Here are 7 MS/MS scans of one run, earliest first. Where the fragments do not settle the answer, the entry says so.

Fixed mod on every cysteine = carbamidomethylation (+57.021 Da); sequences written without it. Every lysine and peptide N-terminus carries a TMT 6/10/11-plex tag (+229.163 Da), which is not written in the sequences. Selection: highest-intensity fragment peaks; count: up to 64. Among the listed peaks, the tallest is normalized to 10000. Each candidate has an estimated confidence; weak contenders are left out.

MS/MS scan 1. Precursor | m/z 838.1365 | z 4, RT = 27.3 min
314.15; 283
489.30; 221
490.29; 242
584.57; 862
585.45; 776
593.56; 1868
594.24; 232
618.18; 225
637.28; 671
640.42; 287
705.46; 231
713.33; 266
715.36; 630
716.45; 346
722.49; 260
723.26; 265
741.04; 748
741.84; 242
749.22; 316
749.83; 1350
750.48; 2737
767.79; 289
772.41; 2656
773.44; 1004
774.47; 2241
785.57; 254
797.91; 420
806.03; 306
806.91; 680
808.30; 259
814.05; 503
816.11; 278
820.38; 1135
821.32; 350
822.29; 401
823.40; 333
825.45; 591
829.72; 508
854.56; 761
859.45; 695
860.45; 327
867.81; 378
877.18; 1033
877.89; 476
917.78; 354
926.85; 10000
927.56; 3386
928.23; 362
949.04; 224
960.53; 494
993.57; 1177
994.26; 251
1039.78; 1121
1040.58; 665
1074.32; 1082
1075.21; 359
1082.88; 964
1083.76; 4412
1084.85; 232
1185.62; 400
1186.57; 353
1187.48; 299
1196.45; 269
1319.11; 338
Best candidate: SSEEVDGQHPAQEEVPESPQTSGPEAENR
Assignment confidence: 0.90
Runners-up: n/a
Bonds covered: 10 of 28
Assigned peaks:
314.15; 283 = ?
489.30; 221 = y4
490.29; 242 = ?
584.57; 862 = ?
585.45; 776 = ?
593.56; 1868 = y11²⁺
594.24; 232 = ?
618.18; 225 = y5
637.28; 671 = ?
640.42; 287 = ?
705.46; 231 = ?
713.33; 266 = ?
715.36; 630 = y6
716.45; 346 = y6 isotope
722.49; 260 = ?
723.26; 265 = ?
741.04; 748 = ?
741.84; 242 = ?
749.22; 316 = ?
749.83; 1350 = y14²⁺
750.48; 2737 = ?
767.79; 289 = ?
772.41; 2656 = y7
773.44; 1004 = y7 isotope
774.47; 2241 = ?
785.57; 254 = ?
797.91; 420 = ?
806.03; 306 = ?
806.91; 680 = ?
808.30; 259 = ?
814.05; 503 = ?
816.11; 278 = ?
820.38; 1135 = ?
821.32; 350 = ?
822.29; 401 = ?
823.40; 333 = ?
825.45; 591 = ?
829.72; 508 = ?
854.56; 761 = ?
859.45; 695 = y8
860.45; 327 = y8 isotope
867.81; 378 = ?
877.18; 1033 = b14²⁺
877.89; 476 = ?
917.78; 354 = ?
926.85; 10000 = b15²⁺
927.56; 3386 = ?
928.23; 362 = ?
949.04; 224 = ?
960.53; 494 = y9
993.57; 1177 = ?
994.26; 251 = ?
1039.78; 1121 = b17²⁺
1040.58; 665 = ?
1074.32; 1082 = b18-H2O²⁺
1075.21; 359 = ?
1082.88; 964 = b18²⁺
1083.76; 4412 = ?
1084.85; 232 = ?
1185.62; 400 = y11
1186.57; 353 = y11 isotope
1187.48; 299 = ?
1196.45; 269 = ?
1319.11; 338 = ?

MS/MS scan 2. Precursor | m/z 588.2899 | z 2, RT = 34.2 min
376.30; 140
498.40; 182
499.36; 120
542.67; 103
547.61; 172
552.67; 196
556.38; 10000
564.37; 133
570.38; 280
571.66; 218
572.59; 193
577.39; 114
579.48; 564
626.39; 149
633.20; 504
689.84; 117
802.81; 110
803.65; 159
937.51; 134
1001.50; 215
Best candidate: FNYM(+15.99)AER
Assignment confidence: 0.60
Runners-up: anything else [0.40]
Assigned peaks:
376.30; 140 = ?
498.40; 182 = ?
499.36; 120 = ?
542.67; 103 = ?
547.61; 172 = ?
552.67; 196 = ?
556.38; 10000 = ?
564.37; 133 = ?
570.38; 280 = ?
571.66; 218 = ?
572.59; 193 = ?
577.39; 114 = ?
579.48; 564 = precursor-H2O²⁺
626.39; 149 = ?
633.20; 504 = ?
689.84; 117 = ?
802.81; 110 = ?
803.65; 159 = ?
937.51; 134 = ?
1001.50; 215 = b6

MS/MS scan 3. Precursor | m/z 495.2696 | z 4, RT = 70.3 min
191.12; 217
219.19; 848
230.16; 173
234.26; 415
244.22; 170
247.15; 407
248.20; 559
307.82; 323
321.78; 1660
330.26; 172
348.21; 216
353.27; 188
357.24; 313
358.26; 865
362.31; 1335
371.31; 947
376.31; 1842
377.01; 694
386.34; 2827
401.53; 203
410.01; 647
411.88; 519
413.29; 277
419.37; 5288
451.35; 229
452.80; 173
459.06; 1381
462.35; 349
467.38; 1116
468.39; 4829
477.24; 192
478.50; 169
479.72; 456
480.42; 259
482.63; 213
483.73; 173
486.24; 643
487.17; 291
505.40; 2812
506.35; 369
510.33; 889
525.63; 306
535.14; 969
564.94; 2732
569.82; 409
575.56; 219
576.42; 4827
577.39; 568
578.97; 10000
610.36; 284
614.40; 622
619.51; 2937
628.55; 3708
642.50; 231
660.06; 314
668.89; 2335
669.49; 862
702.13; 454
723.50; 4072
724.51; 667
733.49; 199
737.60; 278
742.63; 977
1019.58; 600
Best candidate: QHFVYDHVFAEK
Assignment confidence: 0.99
Runners-up: n/a
Bonds covered: 10 of 11
Assigned peaks:
191.12; 217 = ?
219.19; 848 = ?
230.16; 173 = ?
234.26; 415 = ?
244.22; 170 = ?
247.15; 407 = ?
248.20; 559 = b2²⁺
307.82; 323 = ?
321.78; 1660 = b3²⁺
330.26; 172 = a1
348.21; 216 = ?
353.27; 188 = ?
357.24; 313 = ?
358.26; 865 = b1
362.31; 1335 = y4²⁺ or b4-H2O²⁺
371.31; 947 = b4²⁺
376.31; 1842 = y1
377.01; 694 = ?
386.34; 2827 = b7³⁺
401.53; 203 = ?
410.01; 647 = ?
411.88; 519 = y5²⁺
413.29; 277 = ?
419.37; 5288 = b8³⁺
451.35; 229 = ?
452.80; 173 = ?
459.06; 1381 = ?
462.35; 349 = ?
467.38; 1116 = a2
468.39; 4829 = b9³⁺
477.24; 192 = ?
478.50; 169 = ?
479.72; 456 = ?
480.42; 259 = y6²⁺
482.63; 213 = ?
483.73; 173 = ?
486.24; 643 = ?
487.17; 291 = ?
505.40; 2812 = y2
506.35; 369 = y2 isotope
510.33; 889 = b6²⁺
525.63; 306 = ?
535.14; 969 = b11³⁺ or y11-H2O³⁺
564.94; 2732 = ?
569.82; 409 = b7-H2O²⁺
575.56; 219 = ?
576.42; 4827 = y3
577.39; 568 = y3 isotope
578.97; 10000 = b7²⁺
610.36; 284 = ?
614.40; 622 = a3
619.51; 2937 = y8²⁺ or b8-H2O²⁺
628.55; 3708 = b8²⁺
642.50; 231 = b3
660.06; 314 = ?
668.89; 2335 = y9²⁺
669.49; 862 = ?
702.13; 454 = b9²⁺
723.50; 4072 = y4
724.51; 667 = ?
733.49; 199 = ?
737.60; 278 = b10²⁺
742.63; 977 = y10²⁺
1019.58; 600 = b6

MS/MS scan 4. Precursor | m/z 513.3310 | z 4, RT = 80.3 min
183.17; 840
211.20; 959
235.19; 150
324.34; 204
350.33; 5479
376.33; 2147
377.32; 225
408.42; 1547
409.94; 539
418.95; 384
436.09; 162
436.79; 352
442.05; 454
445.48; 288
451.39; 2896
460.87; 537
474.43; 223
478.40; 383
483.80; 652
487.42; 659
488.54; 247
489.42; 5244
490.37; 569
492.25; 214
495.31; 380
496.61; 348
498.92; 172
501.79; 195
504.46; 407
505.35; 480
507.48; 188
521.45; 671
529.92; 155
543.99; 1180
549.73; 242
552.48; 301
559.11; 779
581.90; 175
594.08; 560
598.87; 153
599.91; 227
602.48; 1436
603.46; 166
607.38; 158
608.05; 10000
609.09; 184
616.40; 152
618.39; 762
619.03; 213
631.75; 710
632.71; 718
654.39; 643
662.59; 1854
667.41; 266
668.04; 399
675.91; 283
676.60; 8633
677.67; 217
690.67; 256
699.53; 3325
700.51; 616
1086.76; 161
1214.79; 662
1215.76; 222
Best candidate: KLDASIQHPLIK
Assignment confidence: 0.99
Runners-up: n/a
Bonds covered: 9 of 11
Assigned peaks:
183.17; 840 = ?
211.20; 959 = ?
235.19; 150 = ?
324.34; 204 = ?
350.33; 5479 = y4²⁺
376.33; 2147 = y1
377.32; 225 = y1 isotope
408.42; 1547 = b3²⁺
409.94; 539 = ?
418.95; 384 = y5²⁺
436.09; 162 = ?
436.79; 352 = ?
442.05; 454 = ?
445.48; 288 = ?
451.39; 2896 = b8³⁺ or y10³⁺
460.87; 537 = ?
474.43; 223 = ?
478.40; 383 = ?
483.80; 652 = ?
487.42; 659 = b5²⁺
488.54; 247 = ?
489.42; 5244 = y2
490.37; 569 = y2 isotope
492.25; 214 = ?
495.31; 380 = ?
496.61; 348 = ?
498.92; 172 = ?
501.79; 195 = ?
504.46; 407 = ?
505.35; 480 = ?
507.48; 188 = ?
521.45; 671 = ?
529.92; 155 = ?
543.99; 1180 = b6²⁺
549.73; 242 = ?
552.48; 301 = ?
559.11; 779 = ?
581.90; 175 = ?
594.08; 560 = ?
598.87; 153 = ?
599.91; 227 = ?
602.48; 1436 = y3
603.46; 166 = y3 isotope
607.38; 158 = ?
608.05; 10000 = b7²⁺
609.09; 184 = ?
616.40; 152 = ?
618.39; 762 = y9²⁺
619.03; 213 = ?
631.75; 710 = ?
632.71; 718 = ?
654.39; 643 = ?
662.59; 1854 = ?
667.41; 266 = ?
668.04; 399 = ?
675.91; 283 = y10²⁺
676.60; 8633 = b8²⁺
677.67; 217 = ?
690.67; 256 = ?
699.53; 3325 = y4
700.51; 616 = ?
1086.76; 161 = b6
1214.79; 662 = b7
1215.76; 222 = b7 isotope

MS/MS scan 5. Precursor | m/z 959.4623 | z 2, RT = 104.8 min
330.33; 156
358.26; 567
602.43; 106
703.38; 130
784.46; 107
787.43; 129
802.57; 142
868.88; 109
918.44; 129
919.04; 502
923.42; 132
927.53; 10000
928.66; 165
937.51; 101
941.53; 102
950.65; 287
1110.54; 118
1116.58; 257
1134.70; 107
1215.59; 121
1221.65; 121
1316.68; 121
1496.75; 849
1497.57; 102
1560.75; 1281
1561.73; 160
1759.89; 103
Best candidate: QPFTVNSMSGFGM(+15.99)NR
Assignment confidence: 0.85
Runners-up: anything else [0.15]
Bonds covered: 5 of 14
Assigned peaks:
330.33; 156 = a1
358.26; 567 = b1
602.43; 106 = b3
703.38; 130 = ?
784.46; 107 = ?
787.43; 129 = ?
802.57; 142 = b5
868.88; 109 = ?
918.44; 129 = ?
919.04; 502 = ?
923.42; 132 = ?
927.53; 10000 = ?
928.66; 165 = ?
937.51; 101 = ?
941.53; 102 = ?
950.65; 287 = precursor-H2O²⁺
1110.54; 118 = ?
1116.58; 257 = ?
1134.70; 107 = b8
1215.59; 121 = ?
1221.65; 121 = b9
1316.68; 121 = ?
1496.75; 849 = ?
1497.57; 102 = ?
1560.75; 1281 = y14
1561.73; 160 = y14 isotope
1759.89; 103 = ?

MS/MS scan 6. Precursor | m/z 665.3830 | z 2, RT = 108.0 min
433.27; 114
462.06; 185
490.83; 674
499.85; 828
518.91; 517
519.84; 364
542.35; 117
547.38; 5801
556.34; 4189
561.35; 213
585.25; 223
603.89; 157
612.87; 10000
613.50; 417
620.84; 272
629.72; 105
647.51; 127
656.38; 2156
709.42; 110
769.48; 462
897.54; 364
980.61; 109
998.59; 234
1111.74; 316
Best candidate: SPQQVQTLLS
Assignment confidence: 0.90
Runners-up: n/a
Bonds covered: 5 of 9
Assigned peaks:
433.27; 114 = y4
462.06; 185 = ?
490.83; 674 = ?
499.85; 828 = ?
518.91; 517 = ?
519.84; 364 = ?
542.35; 117 = b3
547.38; 5801 = ?
556.34; 4189 = ?
561.35; 213 = y5
585.25; 223 = ?
603.89; 157 = ?
612.87; 10000 = ?
613.50; 417 = ?
620.84; 272 = ?
629.72; 105 = ?
647.51; 127 = ?
656.38; 2156 = precursor-H2O²⁺
709.42; 110 = ?
769.48; 462 = b5
897.54; 364 = b6
980.61; 109 = b7-H2O
998.59; 234 = b7
1111.74; 316 = b8

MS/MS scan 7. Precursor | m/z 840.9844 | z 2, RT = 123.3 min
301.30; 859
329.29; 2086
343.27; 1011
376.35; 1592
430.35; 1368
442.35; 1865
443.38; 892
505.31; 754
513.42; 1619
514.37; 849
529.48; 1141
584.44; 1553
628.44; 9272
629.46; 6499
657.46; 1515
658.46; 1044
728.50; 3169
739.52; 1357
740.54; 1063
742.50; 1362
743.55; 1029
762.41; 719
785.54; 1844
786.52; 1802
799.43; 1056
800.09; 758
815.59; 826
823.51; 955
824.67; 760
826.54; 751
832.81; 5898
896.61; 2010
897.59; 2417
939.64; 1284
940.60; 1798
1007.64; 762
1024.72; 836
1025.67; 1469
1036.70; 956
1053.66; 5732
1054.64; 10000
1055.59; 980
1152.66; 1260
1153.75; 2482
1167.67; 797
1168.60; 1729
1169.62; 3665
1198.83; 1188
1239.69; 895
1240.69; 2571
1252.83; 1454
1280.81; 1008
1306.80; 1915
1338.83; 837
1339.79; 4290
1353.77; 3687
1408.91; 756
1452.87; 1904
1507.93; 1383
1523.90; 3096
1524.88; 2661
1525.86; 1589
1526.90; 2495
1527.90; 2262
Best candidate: LVGEEGQSIYK
Assignment confidence: 0.55
Runners-up: anything else [0.45]
Assigned peaks:
301.30; 859 = ?
329.29; 2086 = ?
343.27; 1011 = b1
376.35; 1592 = y1
430.35; 1368 = ?
442.35; 1865 = b2
443.38; 892 = ?
505.31; 754 = ?
513.42; 1619 = ?
514.37; 849 = ?
529.48; 1141 = ?
584.44; 1553 = ?
628.44; 9272 = b4
629.46; 6499 = ?
657.46; 1515 = ?
658.46; 1044 = ?
728.50; 3169 = ?
739.52; 1357 = y4
740.54; 1063 = ?
742.50; 1362 = ?
743.55; 1029 = ?
762.41; 719 = ?
785.54; 1844 = ?
786.52; 1802 = ?
799.43; 1056 = ?
800.09; 758 = ?
815.59; 826 = ?
823.51; 955 = ?
824.67; 760 = ?
826.54; 751 = ?
832.81; 5898 = ?
896.61; 2010 = ?
897.59; 2417 = ?
939.64; 1284 = ?
940.60; 1798 = ?
1007.64; 762 = ?
1024.72; 836 = ?
1025.67; 1469 = ?
1036.70; 956 = ?
1053.66; 5732 = y7
1054.64; 10000 = ?
1055.59; 980 = ?
1152.66; 1260 = ?
1153.75; 2482 = ?
1167.67; 797 = ?
1168.60; 1729 = ?
1169.62; 3665 = ?
1198.83; 1188 = ?
1239.69; 895 = y9
1240.69; 2571 = ?
1252.83; 1454 = ?
1280.81; 1008 = ?
1306.80; 1915 = ?
1338.83; 837 = y10
1339.79; 4290 = ?
1353.77; 3687 = ?
1408.91; 756 = ?
1452.87; 1904 = ?
1507.93; 1383 = ?
1523.90; 3096 = ?
1524.88; 2661 = ?
1525.86; 1589 = ?
1526.90; 2495 = ?
1527.90; 2262 = ?

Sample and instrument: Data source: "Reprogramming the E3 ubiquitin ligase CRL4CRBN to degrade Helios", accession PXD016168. The sample originates from Homo sapiens. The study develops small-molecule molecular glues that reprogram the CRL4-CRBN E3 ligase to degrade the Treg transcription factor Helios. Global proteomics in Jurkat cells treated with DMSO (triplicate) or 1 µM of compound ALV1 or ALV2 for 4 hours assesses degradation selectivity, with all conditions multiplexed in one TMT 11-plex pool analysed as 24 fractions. The sample: run type: fraction series; strain: Jurkat; material: cells; health: T-cell acute lymphoblastic leukemia cell line; time: 4 hours; tmt channels: vehicle (DMSO) x3, ALV1 1 µM, ALV2 1 µM; fraction: 15. Protease used: trypsin. Spectra were acquired by CID fragmentation; the instrument was Orbitrap Fusion Lumos. Fragment masses are of low resolution, good to about 0.5 m/z.